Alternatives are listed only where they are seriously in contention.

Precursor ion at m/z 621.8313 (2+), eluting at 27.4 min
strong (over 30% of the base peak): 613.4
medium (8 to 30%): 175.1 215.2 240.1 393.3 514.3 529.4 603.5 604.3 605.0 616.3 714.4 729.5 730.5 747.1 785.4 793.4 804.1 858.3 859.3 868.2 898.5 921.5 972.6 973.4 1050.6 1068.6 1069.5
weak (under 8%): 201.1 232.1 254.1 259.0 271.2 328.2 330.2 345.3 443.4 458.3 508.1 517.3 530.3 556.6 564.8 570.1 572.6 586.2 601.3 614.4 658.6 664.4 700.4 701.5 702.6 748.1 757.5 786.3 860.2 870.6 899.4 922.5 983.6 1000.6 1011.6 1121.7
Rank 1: NRNEAEALIGR
Certainty: 99%
Also possible: nothing close
Molecular formula: C50H87N19O18
Calculated monoisotopic mass: 1241.6476 Da
Precursor error: +0.3 ppm
Share of listed intensity explained: 41%
Cleavages seen: 8 of 10
Observed mass: 1241.648 Da
Stretches of unproven order: N1-R2, N3-E4
Annotation: 729.5 y7, 972.6 y9, 714.4 b6, 898.5 b8, 785.4 b7, 529.4 y5, 175.1 y1, 1050.6 b10-H2O, 215.2 y2-NH3, 973.4 y9 M+1, 730.5 y7 M+1, 393.3 b7 2+, 514.3 b4, 1068.6 b10, 254.1 b2-NH3, 786.3 b7 M+1, 345.3 y3, 899.4 b8 M+1, 232.1 y2, 658.6 y6, 870.6 a8, 458.3 y4, 1011.6 b9, 983.6 a9, 757.5 a7, 328.2 y3-NH3, 271.2 b2, 530.3 y5 M+1

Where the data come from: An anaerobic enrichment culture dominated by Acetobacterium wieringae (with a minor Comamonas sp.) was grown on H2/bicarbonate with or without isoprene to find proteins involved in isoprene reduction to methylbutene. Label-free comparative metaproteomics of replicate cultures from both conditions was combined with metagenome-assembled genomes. Recorded for this sample: organism: enrichment culture (Acetobacterium wieringae and Comamonas sp.); material: cells; medium: H2/bicarbonate minimal medium; treatment: no isoprene; time: 10 days. The sample was digested using trypsin. Acquisition details: instrument Orbitrap Fusion Lumos, fragmentation HCD. Fragment masses are of low resolution, good to about 0.5 m/z.